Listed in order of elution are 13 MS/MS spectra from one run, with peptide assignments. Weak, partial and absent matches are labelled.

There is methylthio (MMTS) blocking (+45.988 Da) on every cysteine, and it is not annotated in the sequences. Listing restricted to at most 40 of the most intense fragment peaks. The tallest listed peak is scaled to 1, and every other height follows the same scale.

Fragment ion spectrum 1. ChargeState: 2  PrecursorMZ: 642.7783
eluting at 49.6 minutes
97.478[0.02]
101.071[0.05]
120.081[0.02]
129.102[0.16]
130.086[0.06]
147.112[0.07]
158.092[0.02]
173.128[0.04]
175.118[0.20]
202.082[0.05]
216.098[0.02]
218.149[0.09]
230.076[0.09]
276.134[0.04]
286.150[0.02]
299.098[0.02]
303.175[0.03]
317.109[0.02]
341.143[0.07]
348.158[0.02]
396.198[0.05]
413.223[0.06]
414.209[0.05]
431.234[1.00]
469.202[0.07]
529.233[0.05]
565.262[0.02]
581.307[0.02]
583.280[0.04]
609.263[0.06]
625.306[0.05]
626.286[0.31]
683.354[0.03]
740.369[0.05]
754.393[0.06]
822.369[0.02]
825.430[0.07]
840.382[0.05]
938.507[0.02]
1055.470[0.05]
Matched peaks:
Q immonium: 101.071
F immonium: 120.081
y1-18: 129.102
y1-17: 130.086
y1: 147.112
a2: 202.082
y2: 218.149
b2: 230.076
b3-18: 299.098
b3: 317.109
y4: 565.262
y6-18: 822.369
y6: 840.382
y8: 1055.470
First choice: NDSQFQEW[+31.9898]AK
Conf.: fairly confident

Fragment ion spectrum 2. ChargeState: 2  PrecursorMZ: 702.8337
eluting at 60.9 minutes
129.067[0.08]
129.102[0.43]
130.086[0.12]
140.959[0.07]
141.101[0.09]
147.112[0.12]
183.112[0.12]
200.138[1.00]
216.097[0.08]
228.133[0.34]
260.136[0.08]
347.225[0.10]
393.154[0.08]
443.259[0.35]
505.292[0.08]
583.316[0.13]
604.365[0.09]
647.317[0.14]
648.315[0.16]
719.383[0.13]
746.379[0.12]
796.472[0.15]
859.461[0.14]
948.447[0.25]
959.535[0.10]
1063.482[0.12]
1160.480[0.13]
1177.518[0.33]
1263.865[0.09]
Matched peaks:
y1-18: 129.102
y1-17: 130.086
y1: 147.112
a2: 200.138
b2: 228.133
y3: 347.225
y5: 505.292
y6: 604.365
y7: 719.383
y9: 948.447
y10: 1063.482
y11-17: 1160.480
y11: 1177.518
First choice: NINDNN[+0.9840]DVSASLK
Conf.: leaning
Also possible: NINDN[+0.9840]NDVSASLK, doubtful
The doubt is over which residue is modified.

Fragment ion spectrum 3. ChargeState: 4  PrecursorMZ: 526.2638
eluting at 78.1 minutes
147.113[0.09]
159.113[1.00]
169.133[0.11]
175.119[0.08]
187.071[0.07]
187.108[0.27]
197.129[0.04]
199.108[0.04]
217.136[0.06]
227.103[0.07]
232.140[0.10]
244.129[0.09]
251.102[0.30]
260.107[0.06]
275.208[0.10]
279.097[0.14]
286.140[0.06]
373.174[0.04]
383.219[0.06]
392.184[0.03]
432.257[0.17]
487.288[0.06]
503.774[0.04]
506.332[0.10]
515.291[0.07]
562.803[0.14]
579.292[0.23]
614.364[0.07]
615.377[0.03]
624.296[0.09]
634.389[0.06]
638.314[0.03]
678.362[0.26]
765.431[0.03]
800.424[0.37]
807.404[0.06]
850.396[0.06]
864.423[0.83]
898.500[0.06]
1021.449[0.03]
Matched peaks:
a2: 159.113
y1: 175.119
int(GE): 187.071
b2: 187.108
y2: 232.140
int(SVG): 244.129
int(VGE): 286.140
int(SVGE): 373.174
y4: 432.257
y5-64: 515.291
y5: 579.292
y6-64: 614.364
b13-18^2: 638.314
y6: 678.362
y8-64: 800.424
y7: 807.404
y8: 864.423
First choice: VSTELSSSMKSVGEVM[+15.9949]SIGR via the M+2 peak
Conf.: fairly confident

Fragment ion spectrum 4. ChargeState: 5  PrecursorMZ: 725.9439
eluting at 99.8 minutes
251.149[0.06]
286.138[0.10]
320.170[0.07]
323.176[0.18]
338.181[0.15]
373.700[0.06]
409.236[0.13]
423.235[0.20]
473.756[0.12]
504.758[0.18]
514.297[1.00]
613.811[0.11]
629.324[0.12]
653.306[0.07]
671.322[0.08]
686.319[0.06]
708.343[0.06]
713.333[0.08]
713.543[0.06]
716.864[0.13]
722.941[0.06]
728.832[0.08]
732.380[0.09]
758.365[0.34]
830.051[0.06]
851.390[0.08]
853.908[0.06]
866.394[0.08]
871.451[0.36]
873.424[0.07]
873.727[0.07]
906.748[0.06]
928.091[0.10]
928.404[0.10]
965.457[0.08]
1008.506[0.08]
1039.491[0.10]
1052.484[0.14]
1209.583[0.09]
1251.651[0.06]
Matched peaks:
int(LH): 251.149
b3-18: 320.170
b3: 338.181
b7^2: 423.235
b8^2: 473.756
y8^2: 504.758
y4: 514.297
y10^2: 613.811
y5: 629.324
y16^3: 653.306
y11^2: 671.322
b18^3: 686.319
y12^2: 728.832
b6: 732.380
y6: 758.365
y14^2: 853.908
y7: 871.451
y8: 1008.506
y10-17: 1209.583
First choice: SLHKEHLTEGGNM[+15.9949]AFHNHLN[+0.9840]DFAHIEDPLER
Conf.: leaning
Also possible: SLHKEHLTEGGN[+0.9840]M[+15.9949]AFHNHLNDFAHIEDPLER, doubtful
The doubt is over which residue is modified.

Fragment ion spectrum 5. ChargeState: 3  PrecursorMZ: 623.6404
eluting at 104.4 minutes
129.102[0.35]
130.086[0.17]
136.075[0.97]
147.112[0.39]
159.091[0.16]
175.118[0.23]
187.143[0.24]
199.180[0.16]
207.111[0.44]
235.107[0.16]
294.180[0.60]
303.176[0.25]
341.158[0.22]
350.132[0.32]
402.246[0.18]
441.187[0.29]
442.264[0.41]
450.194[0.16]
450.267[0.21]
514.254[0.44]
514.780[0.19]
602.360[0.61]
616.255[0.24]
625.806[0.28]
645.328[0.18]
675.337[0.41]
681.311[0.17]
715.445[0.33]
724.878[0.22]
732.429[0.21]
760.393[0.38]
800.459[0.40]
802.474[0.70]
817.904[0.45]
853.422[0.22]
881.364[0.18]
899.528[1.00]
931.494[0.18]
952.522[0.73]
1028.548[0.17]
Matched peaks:
Y immonium: 136.075
y1: 175.118
a2: 207.111
b2: 235.107
y2: 303.176
b3: 350.132
y4-17: 514.254
y12^2: 625.806
y5: 645.328
y13^2: 675.337
y14^2: 724.878
y15^2: 760.393
y16^2: 817.904
y17^2: 853.422
First choice: YADAVVGVAGEGLNVEQR plus a sodium ion in place of a proton (+21.982 Da), site not determined
Conf.: fairly confident

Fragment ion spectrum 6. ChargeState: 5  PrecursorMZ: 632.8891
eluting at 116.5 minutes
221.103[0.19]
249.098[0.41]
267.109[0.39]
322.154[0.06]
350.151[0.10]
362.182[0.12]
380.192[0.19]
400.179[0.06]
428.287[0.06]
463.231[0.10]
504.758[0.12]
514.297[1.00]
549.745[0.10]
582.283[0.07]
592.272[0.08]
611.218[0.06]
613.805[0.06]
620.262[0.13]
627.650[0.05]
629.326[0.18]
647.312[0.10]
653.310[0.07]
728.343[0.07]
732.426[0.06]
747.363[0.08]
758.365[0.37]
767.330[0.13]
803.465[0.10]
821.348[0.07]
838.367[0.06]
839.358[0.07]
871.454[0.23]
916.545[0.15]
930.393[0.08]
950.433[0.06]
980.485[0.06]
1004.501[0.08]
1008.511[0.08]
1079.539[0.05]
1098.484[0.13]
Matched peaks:
b2-18: 249.098
b2: 267.109
b3-18: 362.182
b3: 380.192
b4-18: 463.231
y8^2: 504.758
y4: 514.297
b5-18: 592.272
y10^2: 613.805
y5: 629.326
y12^2: 728.343
y6: 758.365
b8-18: 821.348
b8: 839.358
y7: 871.454
y8: 1008.511
y9: 1079.539
First choice: EHLTEGGN[+0.9840]M[+15.9949]AFHNHLNDFAHIEDPLER
Conf.: tentative
Also possible: EHLTEGGNM[+15.9949]AFHN[+0.9840]HLNDFAHIEDPLER, doubtful; EHLTEGGNM[+15.9949]AFHNHLN[+0.9840]DFAHIEDPLER, doubtful
The doubt is over which residue is modified.

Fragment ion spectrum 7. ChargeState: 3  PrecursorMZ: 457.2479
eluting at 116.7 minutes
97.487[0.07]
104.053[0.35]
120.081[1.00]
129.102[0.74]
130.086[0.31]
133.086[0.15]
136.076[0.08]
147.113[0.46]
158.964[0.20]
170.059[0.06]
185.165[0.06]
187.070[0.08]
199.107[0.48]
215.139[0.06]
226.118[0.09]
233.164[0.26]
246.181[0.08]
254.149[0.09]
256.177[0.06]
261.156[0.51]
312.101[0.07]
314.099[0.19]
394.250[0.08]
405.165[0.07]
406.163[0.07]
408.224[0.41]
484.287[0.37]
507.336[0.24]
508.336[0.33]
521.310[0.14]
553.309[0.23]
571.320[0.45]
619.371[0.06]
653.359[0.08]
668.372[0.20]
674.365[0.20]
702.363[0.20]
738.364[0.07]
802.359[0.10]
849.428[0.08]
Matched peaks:
M immonium: 104.053
b2-17^2: 120.081
y1-18: 129.102
y1-17: 130.086
y1: 147.113
b2: 256.177
y2: 261.156
y3: 408.224
b4: 484.287
y4: 521.310
b5-18: 553.309
b5: 571.320
y5: 668.372
a6: 674.365
b6: 702.363
b7: 849.428
First choice: RVIN[+0.9840]SMFIFNK
Conf.: confident

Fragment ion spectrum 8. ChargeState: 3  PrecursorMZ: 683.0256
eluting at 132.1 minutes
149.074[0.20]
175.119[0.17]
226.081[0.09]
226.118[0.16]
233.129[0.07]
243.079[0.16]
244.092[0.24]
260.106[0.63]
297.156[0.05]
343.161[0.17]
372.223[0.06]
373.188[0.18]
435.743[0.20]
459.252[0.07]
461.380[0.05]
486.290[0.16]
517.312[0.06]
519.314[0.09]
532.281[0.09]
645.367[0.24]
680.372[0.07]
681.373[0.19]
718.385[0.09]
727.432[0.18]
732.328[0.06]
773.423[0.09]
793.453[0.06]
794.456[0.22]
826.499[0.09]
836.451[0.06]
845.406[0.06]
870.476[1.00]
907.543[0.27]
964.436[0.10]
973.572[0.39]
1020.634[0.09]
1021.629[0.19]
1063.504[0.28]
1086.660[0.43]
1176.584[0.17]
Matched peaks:
y1: 175.119
y8^2: 435.743
y5: 532.281
y6: 645.367
b7: 718.385
y7: 773.423
y8: 870.476
b9: 964.436
b10: 1063.504
b11: 1176.584
First choice: KLGANYAPCVLPQLQAASR via the M+1 peak
Conf.: fairly confident

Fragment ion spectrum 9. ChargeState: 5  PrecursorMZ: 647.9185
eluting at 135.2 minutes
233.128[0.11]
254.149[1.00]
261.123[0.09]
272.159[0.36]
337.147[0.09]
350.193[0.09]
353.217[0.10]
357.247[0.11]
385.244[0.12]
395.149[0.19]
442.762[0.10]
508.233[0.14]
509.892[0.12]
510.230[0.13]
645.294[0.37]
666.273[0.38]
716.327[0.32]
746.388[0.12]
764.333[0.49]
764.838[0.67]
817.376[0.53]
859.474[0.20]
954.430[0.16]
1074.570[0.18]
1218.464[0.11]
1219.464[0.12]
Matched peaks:
b3-18: 254.149
b3: 272.159
a4: 357.247
b4: 385.244
y3: 395.149
y4: 508.233
y13^3: 509.892
y13^3 M+1: 510.230
y5: 645.294
y11^2: 666.273
y6: 716.327
y13^2: 764.333
y13^2 M+1: 764.838
y7: 817.376
y8: 954.430
y10: 1218.464
y10 M+1: 1219.464
First choice: ATVIVLNHPGQISAGYSPVLDCHTAHIACR
Conf.: fairly confident

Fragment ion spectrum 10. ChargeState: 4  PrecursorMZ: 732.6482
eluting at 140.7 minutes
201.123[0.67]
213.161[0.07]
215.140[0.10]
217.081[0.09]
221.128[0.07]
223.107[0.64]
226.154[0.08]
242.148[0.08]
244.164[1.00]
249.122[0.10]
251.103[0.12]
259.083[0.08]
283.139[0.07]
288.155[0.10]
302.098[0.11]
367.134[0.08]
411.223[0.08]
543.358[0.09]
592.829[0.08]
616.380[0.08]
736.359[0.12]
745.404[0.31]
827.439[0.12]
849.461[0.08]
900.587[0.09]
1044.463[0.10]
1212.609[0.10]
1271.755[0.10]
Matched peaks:
b2: 201.123
int(VL): 213.161
int(SY-28): 223.107
y2-18: 226.154
y2: 244.164
int(SY): 251.103
b3: 288.155
y10^2: 543.358
y8: 900.587
y12: 1271.755
First choice: SISYNPSQHSVLVNEAN[+0.9840]GKFALVILPK via the M+1 peak
Conf.: tentative
Also possible: SISYN[+0.9840]PSQHSVLVNEANGKFALVILPK via the M+1 peak, doubtful

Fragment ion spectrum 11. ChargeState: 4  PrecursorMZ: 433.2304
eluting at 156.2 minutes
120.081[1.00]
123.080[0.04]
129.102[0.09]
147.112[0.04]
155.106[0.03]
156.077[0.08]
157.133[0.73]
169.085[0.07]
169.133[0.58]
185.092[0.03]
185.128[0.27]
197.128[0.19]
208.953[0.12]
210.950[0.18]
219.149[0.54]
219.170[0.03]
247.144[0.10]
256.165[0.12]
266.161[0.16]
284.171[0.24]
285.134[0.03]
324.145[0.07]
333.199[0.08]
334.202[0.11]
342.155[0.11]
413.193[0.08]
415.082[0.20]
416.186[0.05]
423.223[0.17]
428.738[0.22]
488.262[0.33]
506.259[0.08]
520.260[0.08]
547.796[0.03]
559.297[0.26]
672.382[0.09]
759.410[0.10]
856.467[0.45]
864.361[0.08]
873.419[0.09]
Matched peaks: nothing assigned
First choice: not identified

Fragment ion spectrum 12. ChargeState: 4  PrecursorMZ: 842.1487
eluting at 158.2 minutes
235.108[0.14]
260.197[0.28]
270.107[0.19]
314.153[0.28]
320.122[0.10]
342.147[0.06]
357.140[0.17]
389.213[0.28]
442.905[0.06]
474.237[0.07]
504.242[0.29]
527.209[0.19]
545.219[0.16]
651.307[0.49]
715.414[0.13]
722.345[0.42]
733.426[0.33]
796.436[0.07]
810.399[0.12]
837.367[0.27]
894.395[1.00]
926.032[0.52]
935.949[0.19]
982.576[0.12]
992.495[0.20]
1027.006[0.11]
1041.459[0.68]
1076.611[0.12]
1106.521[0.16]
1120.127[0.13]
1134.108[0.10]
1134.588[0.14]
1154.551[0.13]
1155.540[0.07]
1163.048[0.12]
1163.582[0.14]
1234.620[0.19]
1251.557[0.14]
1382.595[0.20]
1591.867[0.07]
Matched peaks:
int(FS): 235.108
int(FGD): 320.122
y3: 389.213
y4: 504.242
y5: 651.307
y6: 722.345
y7: 837.367
y8: 894.395
y9: 1041.459
y10: 1154.551
First choice: RFSGSLKLPNCPRPNM[+15.9949]SICIFGDAFDVDR via the M+2 peak
Conf.: fairly confident

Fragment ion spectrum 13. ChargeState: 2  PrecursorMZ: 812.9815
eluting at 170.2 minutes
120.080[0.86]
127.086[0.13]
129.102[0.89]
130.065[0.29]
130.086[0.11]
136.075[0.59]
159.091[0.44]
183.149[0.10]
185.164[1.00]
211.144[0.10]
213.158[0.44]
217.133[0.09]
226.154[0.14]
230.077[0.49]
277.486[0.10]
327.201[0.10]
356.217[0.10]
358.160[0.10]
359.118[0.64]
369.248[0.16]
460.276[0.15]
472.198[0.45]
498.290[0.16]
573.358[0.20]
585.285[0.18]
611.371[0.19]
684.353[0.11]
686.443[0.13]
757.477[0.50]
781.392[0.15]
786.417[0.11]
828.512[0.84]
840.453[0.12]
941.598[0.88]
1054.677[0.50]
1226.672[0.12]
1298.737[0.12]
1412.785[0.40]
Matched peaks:
y1-18: 129.102
y1-17: 130.086
a2: 185.164
b2: 213.158
int(ND): 230.077
b3: 327.201
int(EII): 356.217
int(DEI): 358.160
int(NDE): 359.118
int(IIAA): 369.248
y4: 460.276
int(NDEI): 472.198
y5: 573.358
b6: 684.353
y6: 686.443
y7: 757.477
y8: 828.512
y9: 941.598
y10: 1054.677
y12: 1298.737
y13: 1412.785
First choice: LVNDEIIAALIELAK
Conf.: confident

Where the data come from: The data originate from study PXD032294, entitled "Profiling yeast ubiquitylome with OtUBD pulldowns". Source species: Saccharomyces cerevisiae. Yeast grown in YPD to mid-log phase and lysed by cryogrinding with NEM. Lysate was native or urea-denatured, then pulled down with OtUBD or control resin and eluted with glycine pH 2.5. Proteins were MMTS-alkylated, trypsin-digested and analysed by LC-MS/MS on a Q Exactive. Sample conditions: material: whole cell lysate, affinity pulldown eluate; medium: YPD; time: mid-exponential phase. Digestion of the proteins employed trypsin. Instrument used: Q Exactive.